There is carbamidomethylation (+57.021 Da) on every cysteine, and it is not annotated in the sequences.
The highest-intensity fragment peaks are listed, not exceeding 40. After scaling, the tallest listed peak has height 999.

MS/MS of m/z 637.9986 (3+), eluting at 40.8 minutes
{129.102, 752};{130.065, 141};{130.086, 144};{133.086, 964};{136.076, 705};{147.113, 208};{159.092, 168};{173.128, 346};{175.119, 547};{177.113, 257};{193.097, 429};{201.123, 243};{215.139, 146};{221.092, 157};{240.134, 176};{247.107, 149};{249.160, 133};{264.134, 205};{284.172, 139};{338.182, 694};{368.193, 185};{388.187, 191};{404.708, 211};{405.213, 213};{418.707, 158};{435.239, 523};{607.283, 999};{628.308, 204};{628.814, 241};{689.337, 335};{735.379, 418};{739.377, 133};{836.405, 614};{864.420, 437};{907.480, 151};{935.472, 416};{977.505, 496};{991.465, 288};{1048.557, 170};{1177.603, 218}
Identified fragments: y1 175.119, y3 435.239, y5 607.283, y6 735.379, y6(2+) 368.193, y7 864.420, y8 977.505, b6 689.337, b7 836.405, b7(2+) 418.707, b8 935.472, b9 1048.557, b10 1177.603, b13(2+) 739.377, a8 907.480, immonium Y 136.076
Putative IDs:
#1 AFRGEQFVLEKGDYPR - high, 99%
Molecular formula: C87H130N24O25 | Monoisotopic mass: 1910.9639 Da | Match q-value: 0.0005 | Protein: Beta-crystallin B3 (CRYBB3, P26998) | Observed mass: 1910.974 Da | Order not fixed by the main ion series: A1-Q6, G12-D13, Y14-P15

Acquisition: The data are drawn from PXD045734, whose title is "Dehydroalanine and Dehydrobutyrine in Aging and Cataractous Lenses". Sample organism: Homo sapiens. Sample conditions: material: lens fiber cells; extract: urea-insoluble fraction; lens region: inner nucleus. Digestion enzyme: trypsin. The instrument was Q Exactive, and the fragmentation method was HCD.